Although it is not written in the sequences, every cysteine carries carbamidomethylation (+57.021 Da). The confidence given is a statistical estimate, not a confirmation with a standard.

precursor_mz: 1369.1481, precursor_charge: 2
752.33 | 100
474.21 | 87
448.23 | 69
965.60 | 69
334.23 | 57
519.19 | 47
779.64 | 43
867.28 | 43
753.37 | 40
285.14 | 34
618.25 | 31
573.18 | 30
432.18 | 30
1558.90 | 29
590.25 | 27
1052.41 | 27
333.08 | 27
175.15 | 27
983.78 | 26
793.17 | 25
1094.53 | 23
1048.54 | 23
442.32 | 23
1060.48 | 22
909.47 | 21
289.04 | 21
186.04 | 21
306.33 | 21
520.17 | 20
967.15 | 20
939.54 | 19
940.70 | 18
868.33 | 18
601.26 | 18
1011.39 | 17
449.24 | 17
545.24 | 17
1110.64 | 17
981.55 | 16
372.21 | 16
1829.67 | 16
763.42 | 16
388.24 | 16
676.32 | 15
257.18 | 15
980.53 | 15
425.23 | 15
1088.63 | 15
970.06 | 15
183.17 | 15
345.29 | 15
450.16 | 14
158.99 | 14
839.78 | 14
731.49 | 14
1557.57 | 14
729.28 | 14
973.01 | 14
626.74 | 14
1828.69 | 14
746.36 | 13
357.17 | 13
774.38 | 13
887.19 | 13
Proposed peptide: WFNAVQYGVDPETHLIDYDEVAR
Assignment confidence: confident, 99%
Also possible: none
Mods: none
Chemical formula: C125H177N31O39
Calculated monoisotopic mass: 2736.2820 Da
Share of listed intensity explained: 52%
Cleavages seen: 13 of 22
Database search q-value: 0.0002
Protein: Serine hydroxymethyltransferase (glyA, A0A7Y7QY00)
Measured neutral mass: 2736.282 Da
Identified fragments: 175.15 y1 | 306.33 a2 | 334.23 b2 | 345.29 y3 | 448.23 b3 | 449.24 b3 isotope | 474.21 y4 | 519.19 b4 | 520.17 b4 isotope | 590.25 a5 | 601.26 b5-NH3 | 618.25 b5 | 729.28 b6-NH3 | 746.36 b6 | 752.33 y6 | 753.37 y6 isotope | 779.64 y13++ | 867.28 y7 | 868.33 y7 isotope | 909.47 b7 | 980.53 y8 | 1048.54 b9-NH3 | 1060.48 y18++ | 1557.57 y13 | 1828.69 y16 | 1829.67 y16 isotope

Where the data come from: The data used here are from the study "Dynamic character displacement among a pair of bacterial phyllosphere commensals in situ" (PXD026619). Species in the dataset: Rhizobium sp. Leaf68 and Sphingomonas sp. Leaf257. Cell pellets lysed in urea with sonication, reduced, alkylated, trypsin digested, C18 desalted; analysed by nanoUPLC on Orbitrap Fusion Tribrid, 3% ACN/0.1% FA resolubilization. The digest was prepared with trypsin. MS instrument: Orbitrap Fusion | fragmentation: HCD. Fragments were measured at unit resolution, so match them within 0.5 m/z.